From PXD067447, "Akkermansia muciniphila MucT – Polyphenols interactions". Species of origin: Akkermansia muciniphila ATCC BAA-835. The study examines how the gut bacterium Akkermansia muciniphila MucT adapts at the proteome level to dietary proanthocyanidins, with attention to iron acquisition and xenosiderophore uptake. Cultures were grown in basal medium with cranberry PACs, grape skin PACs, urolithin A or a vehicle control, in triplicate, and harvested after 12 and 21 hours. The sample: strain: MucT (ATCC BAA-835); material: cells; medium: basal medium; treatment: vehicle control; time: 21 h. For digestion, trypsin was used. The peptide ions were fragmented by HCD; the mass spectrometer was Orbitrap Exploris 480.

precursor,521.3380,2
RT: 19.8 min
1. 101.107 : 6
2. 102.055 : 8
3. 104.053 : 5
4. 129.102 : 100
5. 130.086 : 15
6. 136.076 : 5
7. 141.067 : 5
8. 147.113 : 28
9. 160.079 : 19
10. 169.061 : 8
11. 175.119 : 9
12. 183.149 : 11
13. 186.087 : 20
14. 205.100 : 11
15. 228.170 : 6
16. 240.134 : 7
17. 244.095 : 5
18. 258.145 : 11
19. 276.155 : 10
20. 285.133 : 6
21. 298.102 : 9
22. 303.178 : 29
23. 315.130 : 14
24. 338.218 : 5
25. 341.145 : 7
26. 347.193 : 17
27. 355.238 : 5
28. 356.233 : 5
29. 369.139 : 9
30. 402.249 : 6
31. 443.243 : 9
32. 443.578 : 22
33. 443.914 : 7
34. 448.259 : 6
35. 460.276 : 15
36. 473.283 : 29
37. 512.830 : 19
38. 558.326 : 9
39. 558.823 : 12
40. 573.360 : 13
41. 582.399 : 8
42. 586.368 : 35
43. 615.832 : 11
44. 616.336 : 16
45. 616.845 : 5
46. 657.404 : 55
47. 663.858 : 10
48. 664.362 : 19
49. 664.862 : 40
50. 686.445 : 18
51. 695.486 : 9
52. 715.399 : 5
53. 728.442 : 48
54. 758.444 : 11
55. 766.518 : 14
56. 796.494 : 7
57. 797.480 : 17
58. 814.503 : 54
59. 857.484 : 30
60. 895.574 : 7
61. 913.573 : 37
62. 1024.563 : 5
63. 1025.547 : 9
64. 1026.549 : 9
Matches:
  KVQLLLAEK (99%)
Formula: C48H88N12O13 | Monoisotopic mass: 1040.6594 Da | Cleavages seen: 8 of 8 | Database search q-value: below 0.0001 | Protein match: Alpha-1,2-fucosyltransferase (Amuc_2087, B2UPL8) | Location: 85-93 | Species: Akkermansia muciniphila | Observed mass: 1040.661 Da
Assignments: y1 +K (147.113), y2 +E (276.155), y3 +A (347.193), y4 +L (460.276), y5 +L (573.360), y6 +L (686.445), y7 +Q (814.503), y8 +V (913.573), b2 +KV (228.170), b3 +Q (356.233), b5 +LL (582.399), b6 +L (695.486), b7 +A (766.518), y1-H2O (129.102), y1-NH3 (130.086), y2-H2O (258.145), y7-H2O (796.494), y7-NH3 (797.480), b3-H2O (338.218), a1 (101.107), precursor-NH3²⁺ (512.830), Imm-E (102.055)
Another precursor seems to contribute: ANEAALANLR/2 at m/z 521.79, with y1 (175.119), b2 (186.087), b3 (315.130), y3 (402.249), y4 (473.283), y5 (586.368), y6 (657.404), y7 (728.442), y8 (857.484)